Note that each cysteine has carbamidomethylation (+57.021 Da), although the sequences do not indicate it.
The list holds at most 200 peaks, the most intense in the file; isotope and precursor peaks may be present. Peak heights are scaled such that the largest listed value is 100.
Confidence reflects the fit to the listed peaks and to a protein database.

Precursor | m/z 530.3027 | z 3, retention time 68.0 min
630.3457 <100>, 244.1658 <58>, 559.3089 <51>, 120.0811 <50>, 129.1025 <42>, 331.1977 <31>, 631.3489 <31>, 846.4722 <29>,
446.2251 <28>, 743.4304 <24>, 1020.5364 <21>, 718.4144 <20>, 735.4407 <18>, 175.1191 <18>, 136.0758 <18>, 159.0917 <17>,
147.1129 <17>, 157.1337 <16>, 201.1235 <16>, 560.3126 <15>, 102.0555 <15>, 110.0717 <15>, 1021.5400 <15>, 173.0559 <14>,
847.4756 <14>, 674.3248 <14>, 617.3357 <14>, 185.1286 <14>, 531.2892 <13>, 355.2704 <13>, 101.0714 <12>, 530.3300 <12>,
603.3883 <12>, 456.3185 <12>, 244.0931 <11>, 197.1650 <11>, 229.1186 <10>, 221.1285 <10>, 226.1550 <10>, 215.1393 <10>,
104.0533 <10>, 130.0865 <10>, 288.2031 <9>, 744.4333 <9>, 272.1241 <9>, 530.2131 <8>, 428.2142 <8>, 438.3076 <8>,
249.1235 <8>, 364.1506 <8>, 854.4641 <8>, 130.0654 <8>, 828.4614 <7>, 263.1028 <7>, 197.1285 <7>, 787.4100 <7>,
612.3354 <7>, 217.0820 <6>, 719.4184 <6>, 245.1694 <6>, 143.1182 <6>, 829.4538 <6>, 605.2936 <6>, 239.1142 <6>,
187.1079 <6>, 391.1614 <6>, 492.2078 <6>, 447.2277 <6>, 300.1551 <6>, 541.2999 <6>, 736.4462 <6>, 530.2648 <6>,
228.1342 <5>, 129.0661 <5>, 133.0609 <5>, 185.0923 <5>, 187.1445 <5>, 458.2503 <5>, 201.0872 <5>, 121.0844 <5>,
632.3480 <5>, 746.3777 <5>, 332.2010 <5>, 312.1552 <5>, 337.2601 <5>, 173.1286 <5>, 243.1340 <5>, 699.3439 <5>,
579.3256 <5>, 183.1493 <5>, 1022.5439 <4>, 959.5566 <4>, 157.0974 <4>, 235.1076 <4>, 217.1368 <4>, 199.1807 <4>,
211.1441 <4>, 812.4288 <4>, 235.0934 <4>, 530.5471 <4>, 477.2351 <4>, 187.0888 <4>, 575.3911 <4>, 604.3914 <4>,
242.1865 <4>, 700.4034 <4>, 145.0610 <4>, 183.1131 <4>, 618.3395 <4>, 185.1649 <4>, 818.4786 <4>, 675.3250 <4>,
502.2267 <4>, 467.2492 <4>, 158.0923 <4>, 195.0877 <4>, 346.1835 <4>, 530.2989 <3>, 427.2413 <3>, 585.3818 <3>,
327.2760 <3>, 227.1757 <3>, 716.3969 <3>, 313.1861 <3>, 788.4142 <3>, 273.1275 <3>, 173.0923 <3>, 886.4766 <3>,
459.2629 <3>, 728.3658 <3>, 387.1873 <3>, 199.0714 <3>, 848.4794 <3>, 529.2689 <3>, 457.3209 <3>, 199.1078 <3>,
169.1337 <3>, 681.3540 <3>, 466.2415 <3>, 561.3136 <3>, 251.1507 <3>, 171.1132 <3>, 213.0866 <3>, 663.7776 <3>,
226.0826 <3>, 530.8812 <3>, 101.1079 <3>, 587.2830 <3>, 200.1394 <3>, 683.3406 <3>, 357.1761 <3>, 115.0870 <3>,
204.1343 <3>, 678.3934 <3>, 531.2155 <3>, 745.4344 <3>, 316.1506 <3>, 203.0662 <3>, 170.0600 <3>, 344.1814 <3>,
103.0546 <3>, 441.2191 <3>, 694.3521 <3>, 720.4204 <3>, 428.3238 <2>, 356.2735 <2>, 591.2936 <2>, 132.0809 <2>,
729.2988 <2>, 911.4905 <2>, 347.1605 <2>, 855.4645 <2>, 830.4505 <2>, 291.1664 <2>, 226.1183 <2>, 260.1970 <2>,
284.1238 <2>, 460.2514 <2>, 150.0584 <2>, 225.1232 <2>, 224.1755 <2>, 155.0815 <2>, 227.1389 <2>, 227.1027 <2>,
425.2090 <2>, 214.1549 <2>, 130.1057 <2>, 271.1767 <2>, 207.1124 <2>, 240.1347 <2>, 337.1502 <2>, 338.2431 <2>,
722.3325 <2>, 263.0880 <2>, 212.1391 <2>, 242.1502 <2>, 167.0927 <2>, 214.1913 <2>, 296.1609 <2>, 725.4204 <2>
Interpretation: KILTFDQLALDSPK
Certainty: very high
Formula: C73H121N17O22
Intensity explained: 62%
Organism: Homo sapiens
Neutral mass: 1587.886 Da
Ion assignments: 101.07 -> imm(Q), 101.11 -> a1, 120.08 -> imm(F), 121.08 -> imm(F) 13C, 129.10 -> y1-H2O, 130.09 -> y1-NH3, 130.11 -> y1-H2O 13C, 147.11 -> y1, 157.10 -> y3-H2O++, 157.13 -> internal LA-CO, 169.13 -> b3-H2O++, 185.09 -> internal SP, 185.13 -> internal LA, 187.14 -> internal LT-CO, 197.13 -> internal LT-H2O, 199.18 -> internal IL-CO, 201.12 -> internal LD-CO, 203.07 -> internal DS, 214.15 -> internal QL-CO, 214.19 -> a2, 215.14 -> internal LT, 221.13 -> internal TF-CO, 224.18 -> b2-H2O, 226.16 -> y2-H2O, 227.14 -> y2-NH3, 227.18 -> internal IL, 229.12 -> internal LD, 235.11 -> internal FD-CO, 242.15 -> internal QL, 242.19 -> b2, 244.09 -> internal DQ, 244.17 -> y2, 245.17 -> y2 13C, 249.12 -> internal TF, 263.10 -> internal FD, 300.16 -> internal ALD, 313.19 -> y3-H2O, 316.15 -> internal LDS, 327.28 -> a3, 331.20 -> y3, 332.20 -> y3 13C, 337.26 -> b3-H2O, 338.24 -> b3-NH3, 355.27 -> b3, 356.27 -> b3 13C, 357.18 -> internal DQL, 364.15 -> internal TFD, 387.19 -> internal ALDS, 391.16 -> internal FDQ, 427.24 -> y8-H2O++, 428.21 -> y4-H2O, 428.32 -> a4, 438.31 -> b4-H2O, 446.23 -> y4, 447.23 -> y4 13C, 456.32 -> b4, 457.32 -> b4 13C, 477.24 -> internal LTFD, 492.21 -> internal TFDQ, 541.30 -> y5-H2O, 559.31 -> y5, 560.31 -> y5 13C, 561.31 -> y5 13C2, 575.39 -> a5, 585.38 -> b5-H2O, 603.39 -> b5, 604.39 -> b5 13C, 612.34 -> y6-H2O, 630.35 -> y6, 631.35 -> y6 13C, 632.35 -> y6 13C2, 700.40 -> b6-H2O, 718.41 -> b6, 719.42 -> b6 13C, 720.42 -> b6 13C2, 725.42 -> y7-H2O, 743.43 -> y7, 744.43 -> y7 13C, 745.43 -> y7 13C2, 818.48 -> a7, 828.46 -> b7-H2O, 829.45 -> b7-NH3, 830.45 -> b7-NH3 13C, 846.47 -> b7, 847.48 -> b7 13C, 848.48 -> b7 13C2, 854.46 -> y8-NH3, 855.46 -> y8-NH3 13C, 959.56 -> b8

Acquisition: The sample originates from Homo sapiens. Conditions of this sample: material: bladder tissue; method: LC-MS/MS, Q Exactive HF. These are HCD spectra.